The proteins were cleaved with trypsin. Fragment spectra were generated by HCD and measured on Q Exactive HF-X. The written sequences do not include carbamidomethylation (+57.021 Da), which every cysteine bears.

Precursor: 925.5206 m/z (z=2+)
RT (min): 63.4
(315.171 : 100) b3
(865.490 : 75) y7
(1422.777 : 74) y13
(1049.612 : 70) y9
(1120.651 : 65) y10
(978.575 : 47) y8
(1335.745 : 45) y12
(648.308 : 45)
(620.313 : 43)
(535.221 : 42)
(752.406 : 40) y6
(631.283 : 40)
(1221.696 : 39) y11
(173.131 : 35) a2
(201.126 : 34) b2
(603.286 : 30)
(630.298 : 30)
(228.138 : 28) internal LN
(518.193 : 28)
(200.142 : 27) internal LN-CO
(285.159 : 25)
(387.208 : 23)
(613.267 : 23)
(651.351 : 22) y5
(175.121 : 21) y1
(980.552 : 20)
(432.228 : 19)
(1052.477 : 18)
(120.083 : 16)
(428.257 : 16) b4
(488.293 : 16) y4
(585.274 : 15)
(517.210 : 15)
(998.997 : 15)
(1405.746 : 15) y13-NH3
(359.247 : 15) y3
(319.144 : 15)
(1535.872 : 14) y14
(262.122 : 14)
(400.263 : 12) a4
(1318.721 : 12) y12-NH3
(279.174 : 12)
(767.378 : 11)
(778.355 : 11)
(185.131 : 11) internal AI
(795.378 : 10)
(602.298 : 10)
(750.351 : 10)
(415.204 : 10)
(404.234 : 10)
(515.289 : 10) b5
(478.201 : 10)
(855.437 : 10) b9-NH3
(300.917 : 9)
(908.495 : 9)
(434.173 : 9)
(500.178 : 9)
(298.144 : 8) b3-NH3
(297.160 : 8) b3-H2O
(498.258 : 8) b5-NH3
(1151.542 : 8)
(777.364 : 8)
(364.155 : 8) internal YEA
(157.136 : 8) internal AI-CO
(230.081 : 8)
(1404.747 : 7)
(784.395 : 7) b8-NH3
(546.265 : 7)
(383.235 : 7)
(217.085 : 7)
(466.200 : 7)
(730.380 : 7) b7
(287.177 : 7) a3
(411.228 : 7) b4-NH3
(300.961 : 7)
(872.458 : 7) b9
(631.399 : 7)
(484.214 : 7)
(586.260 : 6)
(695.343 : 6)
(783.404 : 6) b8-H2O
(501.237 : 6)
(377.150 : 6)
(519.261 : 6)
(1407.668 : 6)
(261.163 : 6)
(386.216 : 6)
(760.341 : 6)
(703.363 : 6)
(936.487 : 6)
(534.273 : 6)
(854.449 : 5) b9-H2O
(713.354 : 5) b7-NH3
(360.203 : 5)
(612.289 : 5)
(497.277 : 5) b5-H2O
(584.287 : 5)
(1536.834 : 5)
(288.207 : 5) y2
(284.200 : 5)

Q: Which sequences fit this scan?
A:
- SLNLSNTAAILTYEALR: 99%
Probable second peptide in the scan: SLDEGQAVSFDVEDGQR [z=2] - y3 360.20, y9 1052.48, y10 1151.54, y13 1407.67